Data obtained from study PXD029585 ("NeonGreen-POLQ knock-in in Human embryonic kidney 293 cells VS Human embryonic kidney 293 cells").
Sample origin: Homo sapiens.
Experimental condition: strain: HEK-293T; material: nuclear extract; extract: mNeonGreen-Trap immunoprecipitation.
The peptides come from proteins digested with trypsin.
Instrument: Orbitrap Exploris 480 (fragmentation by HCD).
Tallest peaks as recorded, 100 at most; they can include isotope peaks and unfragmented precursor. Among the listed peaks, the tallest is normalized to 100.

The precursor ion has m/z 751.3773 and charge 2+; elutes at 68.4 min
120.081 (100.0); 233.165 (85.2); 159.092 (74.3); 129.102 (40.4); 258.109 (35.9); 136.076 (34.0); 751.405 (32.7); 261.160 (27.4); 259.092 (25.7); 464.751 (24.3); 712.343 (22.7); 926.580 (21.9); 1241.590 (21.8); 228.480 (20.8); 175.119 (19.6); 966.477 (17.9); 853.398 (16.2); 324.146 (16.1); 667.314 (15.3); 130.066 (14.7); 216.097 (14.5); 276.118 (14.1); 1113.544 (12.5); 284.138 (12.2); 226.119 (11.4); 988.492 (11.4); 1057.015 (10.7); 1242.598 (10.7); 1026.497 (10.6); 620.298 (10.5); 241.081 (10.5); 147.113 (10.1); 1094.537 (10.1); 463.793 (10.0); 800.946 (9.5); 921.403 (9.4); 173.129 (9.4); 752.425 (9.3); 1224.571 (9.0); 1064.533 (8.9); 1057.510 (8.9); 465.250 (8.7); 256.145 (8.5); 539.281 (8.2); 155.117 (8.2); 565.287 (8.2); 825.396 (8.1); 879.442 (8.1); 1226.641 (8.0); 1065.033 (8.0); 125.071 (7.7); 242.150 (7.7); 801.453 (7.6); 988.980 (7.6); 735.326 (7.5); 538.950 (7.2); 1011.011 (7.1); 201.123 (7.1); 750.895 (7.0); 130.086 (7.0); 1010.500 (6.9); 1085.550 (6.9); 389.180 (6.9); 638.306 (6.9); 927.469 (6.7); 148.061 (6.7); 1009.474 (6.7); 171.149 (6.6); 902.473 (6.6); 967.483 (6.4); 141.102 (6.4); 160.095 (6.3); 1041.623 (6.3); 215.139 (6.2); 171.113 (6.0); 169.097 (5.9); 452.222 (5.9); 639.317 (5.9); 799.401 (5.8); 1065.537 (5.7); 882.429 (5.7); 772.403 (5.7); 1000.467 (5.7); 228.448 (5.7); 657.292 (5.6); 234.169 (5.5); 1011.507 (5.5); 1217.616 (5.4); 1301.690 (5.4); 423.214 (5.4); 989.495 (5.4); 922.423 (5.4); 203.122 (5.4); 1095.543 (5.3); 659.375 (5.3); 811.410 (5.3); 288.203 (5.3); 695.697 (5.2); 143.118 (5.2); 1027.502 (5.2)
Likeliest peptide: LFSQNTVHWLQE
Estimated confidence: 99%
Modified residues: none; Mass error: +2.6 ppm; Share of listed intensity explained: 46%; Backbone bonds with an ion: 8 of 11; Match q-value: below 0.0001; Residues the ladder does not order: L1-F2, S3-Q4, N5-T6
Interpreted peaks:
148.061 y1
276.118 y2
712.343 y5
811.410 y6
1026.497 y8
1241.590 y10
261.160 b2
927.469 b8
1113.544 b9
1226.641 b10
258.109 y2-H2O
259.092 y2-NH3
1009.474 y8-NH3
1224.571 y10-NH3
772.403 b7-H2O
233.165 a2
1085.550 a9
173.129 int(TV-CO)
201.123 int(TV)
216.097 int(SQ)
242.150 int(LQ)
324.146 int(HW)
423.214 int(VHW)
452.222 int(NTVH)
565.287 int(HWLQ)
120.081 Imm-F
159.092 Imm-W
160.095 Imm-W M+1
234.169 a2 M+1
1027.502 y8 M+1
1242.598 y10 M+1